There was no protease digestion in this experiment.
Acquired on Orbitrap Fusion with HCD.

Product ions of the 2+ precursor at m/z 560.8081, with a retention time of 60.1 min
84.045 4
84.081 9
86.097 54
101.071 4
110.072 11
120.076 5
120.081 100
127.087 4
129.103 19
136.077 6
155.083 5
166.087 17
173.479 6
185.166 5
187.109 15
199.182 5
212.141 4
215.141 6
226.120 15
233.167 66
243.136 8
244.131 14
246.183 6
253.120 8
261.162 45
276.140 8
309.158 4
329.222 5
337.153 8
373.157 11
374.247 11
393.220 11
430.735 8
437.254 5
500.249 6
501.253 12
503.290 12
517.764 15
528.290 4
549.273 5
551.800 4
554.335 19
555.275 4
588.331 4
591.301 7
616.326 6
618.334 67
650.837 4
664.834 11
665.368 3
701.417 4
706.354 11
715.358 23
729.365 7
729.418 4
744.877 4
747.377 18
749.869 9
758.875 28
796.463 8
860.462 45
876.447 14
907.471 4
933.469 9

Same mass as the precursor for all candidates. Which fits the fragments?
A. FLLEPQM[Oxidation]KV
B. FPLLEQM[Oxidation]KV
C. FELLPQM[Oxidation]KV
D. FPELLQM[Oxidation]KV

Candidate A.

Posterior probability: 99%
Peak labels:
y_2	246.183
y_3	393.220
y_5	618.334
y_6	747.377
y_7	860.462
y_7^2	430.735
b_2	261.162
b_3	374.247
b_4	503.290
y_3-CH4SO	329.222
y_5-CH4SO	554.335
y_6-H2O	729.365
y_7-CH4SO	796.463
a_2	233.167
int(LE-CO)	215.141
int(PQ)	226.120
int(LE)	243.136
int(M[Oxidation]K)	276.140
int(PQM[Oxidation])	373.157
int(PQM[Oxidation]K)	501.253
immonium E-H2O	84.045
immonium K-NH3	84.081
immonium L/I	86.097
immonium Q	101.071
immonium F	120.081